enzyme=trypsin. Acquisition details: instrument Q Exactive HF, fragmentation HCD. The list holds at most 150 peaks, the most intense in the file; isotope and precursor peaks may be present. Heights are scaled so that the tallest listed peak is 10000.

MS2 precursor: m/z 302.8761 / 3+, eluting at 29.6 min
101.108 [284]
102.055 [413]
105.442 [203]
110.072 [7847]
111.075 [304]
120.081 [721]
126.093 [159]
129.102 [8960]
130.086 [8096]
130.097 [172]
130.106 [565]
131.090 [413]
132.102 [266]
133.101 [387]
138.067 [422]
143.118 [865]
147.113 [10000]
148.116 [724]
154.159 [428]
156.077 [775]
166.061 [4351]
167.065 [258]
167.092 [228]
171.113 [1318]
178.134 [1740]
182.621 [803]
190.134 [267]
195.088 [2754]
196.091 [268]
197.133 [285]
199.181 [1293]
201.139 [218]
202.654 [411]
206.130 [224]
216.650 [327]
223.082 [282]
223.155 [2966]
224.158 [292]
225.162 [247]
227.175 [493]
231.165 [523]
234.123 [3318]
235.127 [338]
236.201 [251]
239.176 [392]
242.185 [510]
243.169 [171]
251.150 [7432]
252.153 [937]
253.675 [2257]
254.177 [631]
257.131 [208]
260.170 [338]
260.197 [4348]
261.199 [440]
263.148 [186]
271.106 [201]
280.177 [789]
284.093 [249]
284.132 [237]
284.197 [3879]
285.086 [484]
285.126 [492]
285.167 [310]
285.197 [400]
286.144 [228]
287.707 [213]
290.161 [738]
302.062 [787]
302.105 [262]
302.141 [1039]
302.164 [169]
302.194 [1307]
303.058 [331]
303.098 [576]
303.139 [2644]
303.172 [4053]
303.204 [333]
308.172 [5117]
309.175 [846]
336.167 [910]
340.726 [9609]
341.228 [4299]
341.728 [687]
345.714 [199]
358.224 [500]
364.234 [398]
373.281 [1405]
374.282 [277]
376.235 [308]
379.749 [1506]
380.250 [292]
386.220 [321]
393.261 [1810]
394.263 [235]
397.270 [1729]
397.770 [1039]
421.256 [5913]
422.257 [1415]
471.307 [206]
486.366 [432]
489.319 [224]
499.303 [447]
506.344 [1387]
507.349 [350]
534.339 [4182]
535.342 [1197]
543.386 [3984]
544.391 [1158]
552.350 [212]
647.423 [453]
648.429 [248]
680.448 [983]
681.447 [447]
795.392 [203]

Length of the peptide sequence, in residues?
Its length is 8 residues.

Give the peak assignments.
y(1) 147.11, y(2) 260.20, y(3) 373.28, y(4) 486.37, y(5) 543.39, y(6) 680.45, y(6)^2 340.73, y(7)^2 397.27, b(2) 227.18, b(3) 364.23, b(3)^2 182.62, b(4) 421.26, b(5) 534.34, b(6) 647.42, y(1)-H2O 129.10, y(1)-NH3 130.09, y(2)-H2O 242.19, y(2)-NH3 243.17, a(2) 199.18, a(4) 393.26, a(5) 506.34, int. GI-CO 143.12, int. HG-CO 167.09, int. GI 171.11, int. HG 195.09, int. LH-CO 223.16, int. LH 251.15, int. GIL 284.20, int. LHG 308.17, imm K 101.11, imm H 110.07, imm H+i 111.08, y(1)-H2O+i 130.11, y(1)-NH3+i 131.09, y(1)+i 148.12, int. HG+i 196.09, int. LH-CO+i 224.16, int. LH+i 252.15, y(2)+i 261.20, int. LHG+i 309.18, y(6)^2+i 341.23, y(6)^2+2i 341.73, y(3)+i 374.28, a(4)+i 394.26, y(7)^2+i 397.77, b(4)+i 422.26, a(5)+i 507.35, b(5)+i 535.34, y(5)+i 544.39, b(6)+i 648.43, y(6)+i 681.45

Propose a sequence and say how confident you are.
ILHGILLK - confident, 99%